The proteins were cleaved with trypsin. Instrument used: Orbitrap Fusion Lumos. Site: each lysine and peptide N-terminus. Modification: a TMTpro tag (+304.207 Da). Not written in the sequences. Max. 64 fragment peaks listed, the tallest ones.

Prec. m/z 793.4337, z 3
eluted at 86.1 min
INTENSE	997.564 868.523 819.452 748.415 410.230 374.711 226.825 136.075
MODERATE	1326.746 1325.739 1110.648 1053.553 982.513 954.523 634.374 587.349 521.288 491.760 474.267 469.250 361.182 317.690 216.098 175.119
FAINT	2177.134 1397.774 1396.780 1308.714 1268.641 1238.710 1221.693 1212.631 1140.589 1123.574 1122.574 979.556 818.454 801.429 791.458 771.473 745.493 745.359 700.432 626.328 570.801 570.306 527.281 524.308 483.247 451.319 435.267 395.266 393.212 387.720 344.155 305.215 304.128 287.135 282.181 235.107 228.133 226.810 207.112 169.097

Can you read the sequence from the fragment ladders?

The precursor at m/z 793.4337, charge 3+, has a neutral mass of 2377.279 Da.

y series, C-terminal end first, starting from the mass of water plus a proton (19.018):
y1 175.119: +156.101 = R
y(n) 361.182: +186.063 = a gap that fits W, or A + D, or E + G (order open)
y(n) 474.267: +113.085 = L/I
y(n) 587.349: +113.082 = L/I
y(n) 700.432: +113.083 = L/I
y(n) 771.473: +71.041 = A
y(n) 868.523: +97.050 = P
y(n) 997.564: +129.041 = E
y(n) 1110.648: +113.084 = L/I
y(n) 1238.710: +128.062 = Q
y(n) 1325.739: +87.029 = S
y(n) 1396.780: +71.041 = A
Difference between MH+ and the last y ion: 981.51 = an unassigned stretch

The b ions, taken from the N-terminus, build up from a proton (1.007):
b2 521.288: +520.281 = a gap that fits C + L/I, or D + T, or E + S, after taking off the terminal +304.21 (order open)
b3 634.374: +113.086 = L/I
b4 748.415: +114.041 = N
b5 819.452: +71.037 = A
b6 982.513: +163.061 = Y
b7 1053.553: +71.040 = A
b8 1140.589: +87.036 = S
b9 1268.641: +128.052 = Q

Putting the steps together: [520.281]LNAYASQLEPALLL[186.063]R. This is not a full sequence. Read L as L or I.

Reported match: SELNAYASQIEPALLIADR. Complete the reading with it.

- [TMTpro]-SE: calculated 520.282, observed 520.281
- AD: calculated 186.064, observed 186.063
The peptide's calculated mass is 2377.281 Da.

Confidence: 99%
What each peak is: 136.075: immonium Y | 169.097: int(PA) | 175.119: y1 | 207.112: int(AY-CO) | 216.098: int(SQ) | 228.133: int(LN) | 235.107: int(AY) | 282.181: int(PAL) | 287.135: int(ASQ) | 305.215: tag ion | 344.155: y3-NH3 | 361.182: y3 | 395.266: int(PALL) | 474.267: y4 | 521.288: b2 | 587.349: y5 | 634.374: b3 | 700.432: y6 | 748.415: b4 | 771.473: y7 | 791.458: a5 | 819.452: b5 | 868.523: y8 | 954.523: a6 | 979.556: y9-H2O | 982.513: b6 | 997.564: y9 | 1053.553: b7 | 1110.648: y10 | 1122.574: b8-H2O | 1140.589: b8 | 1238.710: y11 | 1268.641: b9 | 1308.714: y12-NH3 | 1325.739: y12 | 1326.746: y12 isotope | 1396.780: y13 | 1397.774: y13 isotope